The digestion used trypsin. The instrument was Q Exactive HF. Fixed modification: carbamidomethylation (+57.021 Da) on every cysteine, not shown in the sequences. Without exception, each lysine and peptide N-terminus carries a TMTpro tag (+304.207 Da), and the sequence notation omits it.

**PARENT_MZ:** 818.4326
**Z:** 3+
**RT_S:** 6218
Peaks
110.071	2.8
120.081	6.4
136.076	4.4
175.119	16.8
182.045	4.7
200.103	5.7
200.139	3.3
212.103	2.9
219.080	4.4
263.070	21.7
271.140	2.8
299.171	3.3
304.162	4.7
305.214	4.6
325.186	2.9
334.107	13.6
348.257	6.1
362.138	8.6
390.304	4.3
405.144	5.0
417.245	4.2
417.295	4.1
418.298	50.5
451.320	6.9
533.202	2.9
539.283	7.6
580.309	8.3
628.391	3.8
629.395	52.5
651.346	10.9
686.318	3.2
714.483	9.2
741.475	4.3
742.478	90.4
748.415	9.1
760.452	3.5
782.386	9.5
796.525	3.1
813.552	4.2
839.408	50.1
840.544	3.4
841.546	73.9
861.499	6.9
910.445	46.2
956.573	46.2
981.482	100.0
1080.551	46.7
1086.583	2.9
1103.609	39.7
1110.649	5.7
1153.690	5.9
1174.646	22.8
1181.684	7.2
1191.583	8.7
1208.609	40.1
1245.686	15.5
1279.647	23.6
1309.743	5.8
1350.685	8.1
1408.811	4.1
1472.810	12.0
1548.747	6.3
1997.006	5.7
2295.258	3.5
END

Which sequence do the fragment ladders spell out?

The precursor, m/z 818.4326 with charge state 3+, has neutral mass 2452.276 Da.

y series from the C-terminal end, starting value H2O + H+ (19.018):
y1 175.119: +156.101 = R
y2 304.162: +129.043 = E
y3 417.245: +113.083 = L/I
y4 580.309: +163.064 = Y
y5 651.346: +71.037 = A
y6 782.386: +131.040 = M
y7 839.408: +57.022 = G
y8 910.445: +71.037 = A
y9 981.482: +71.037 = A
y10 1080.551: +99.069 = V
y11 1208.609: +128.058 = Q
y12 1279.647: +71.038 = A
y13 1350.685: +71.038 = A
Gap from the last y ion to MH+: 1102.60 = a gap of unknown composition

b series from the N-terminal end, starting value H+ (1.007):
b1 418.298: +417.291 = L/I with the terminal +304.21
b3 629.395: +211.097 = possibly N + P (order not shown)
b4 742.478: +113.083 = L/I
b5 841.546: +99.068 = V
b6 956.573: +115.027 = D
b7 1103.609: +147.036 = M(+15.99)
b8 1174.646: +71.037 = A
b9 1245.686: +71.040 = A
b11 1472.810: +227.124 = possibly A + R, or L/I + N, or Q + V (order not shown)

What the steps support is L[gap 211.097]LVDM(+15.99)AAQVAAGMAYLER; they leave the rest open. Mass does not tell L from I, so L stands for either.

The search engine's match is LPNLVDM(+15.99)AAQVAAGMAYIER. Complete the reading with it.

PN accounts for the 211.097 gap (calc. 211.096).
Whole peptide: calculated 2452.278 Da, measured 2452.276.

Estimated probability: 99%
Peak assignments:
136.076	imm(Y)
175.119	y1
200.103	internal AQ
212.103	internal PN
219.080	internal M(+15.99)A
263.070	internal DM(+15.99)
271.140	internal AAQ
299.171	internal AQV
304.162	y2
305.214	whole tag
325.186	internal PNL
334.107	internal DM(+15.99)A
362.138	internal VDM(+15.99)
390.304	a1
405.144	internal DM(+15.99)AA
417.245	y3
418.298	b1
539.283	internal PNLVD
580.309	y4
629.395	b3
651.346	y5
686.318	internal PNLVDM(+15.99)
714.483	a4
742.478	b4
782.386	y6
813.552	a5
839.408	y7
841.546	b5
910.445	y8
956.573	b6
981.482	y9
1080.551	y10
1086.583	b7-NH3
1103.609	b7
1110.649	b8-CH4SO
1174.646	b8
1181.684	b9-CH4SO
1191.583	y11-NH3
1208.609	y11
1245.686	b9
1279.647	y12
1309.743	b10-CH4SO
1350.685	y13
1408.811	b11-CH4SO
1472.810	b11
1548.747	y15-CH4SO